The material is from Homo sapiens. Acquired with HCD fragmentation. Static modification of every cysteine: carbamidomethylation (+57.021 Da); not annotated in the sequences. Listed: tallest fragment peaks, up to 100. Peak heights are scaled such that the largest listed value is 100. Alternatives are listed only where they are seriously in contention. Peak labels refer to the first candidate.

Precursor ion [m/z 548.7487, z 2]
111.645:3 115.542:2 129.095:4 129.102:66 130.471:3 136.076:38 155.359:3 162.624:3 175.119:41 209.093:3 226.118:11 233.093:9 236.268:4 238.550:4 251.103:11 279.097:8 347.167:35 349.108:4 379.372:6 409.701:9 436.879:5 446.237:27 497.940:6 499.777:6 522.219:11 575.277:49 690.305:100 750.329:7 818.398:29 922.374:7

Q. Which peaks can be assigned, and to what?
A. Y immonium (136.076); y1 (175.119); a2 (251.103); b2 (279.097); y3 (347.167); y7^2 (409.701); y4 (446.237); b4 (522.219); y5 (575.277); y6 (690.305); b6 (750.329); y7 (818.398); b8 (922.374)

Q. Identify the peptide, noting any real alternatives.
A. YDKDEVGDR - 0.99